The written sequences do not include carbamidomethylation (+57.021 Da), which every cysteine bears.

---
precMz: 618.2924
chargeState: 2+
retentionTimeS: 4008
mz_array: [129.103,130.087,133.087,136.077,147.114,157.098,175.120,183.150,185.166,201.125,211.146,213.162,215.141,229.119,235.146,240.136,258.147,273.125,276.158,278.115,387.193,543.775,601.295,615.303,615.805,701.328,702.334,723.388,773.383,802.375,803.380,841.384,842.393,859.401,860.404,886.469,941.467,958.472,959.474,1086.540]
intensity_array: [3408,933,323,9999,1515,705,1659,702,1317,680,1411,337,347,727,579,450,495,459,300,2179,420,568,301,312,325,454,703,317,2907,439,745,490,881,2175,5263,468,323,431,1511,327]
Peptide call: GGYVGTSYFER
Estimated confidence: 99%
Formula: C56H78N14O18
Calculated monoisotopic mass: 1234.5619 Da
Error: +6.8 ppm
Intensity explained: 39%
Bond coverage: 5 of 10
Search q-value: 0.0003
From protein: E2 NEDD8-conjugating enzyme (692934, Q2F5S2)
Neutral mass: 1234.570 Da
What each peak is:
- 136.077: Imm-Y
- 175.120: y_1
- 240.136: internal-VGT-H2O
- 258.147: internal-VGT
- 278.115: b_3
- 701.328: y_5
- 802.375: y_6
- 841.384: y_7-H2O
- 859.401: y_7
- 958.472: y_8

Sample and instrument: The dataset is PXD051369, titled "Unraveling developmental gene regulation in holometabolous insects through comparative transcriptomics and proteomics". The sample under study is from Bombyx mori. Experimental condition: material: whole animal; time: egg, freshly laid (white); stage: egg. The enzyme used for digestion was trypsin. Instrument: Orbitrap Exploris 480; fragmentation: HCD.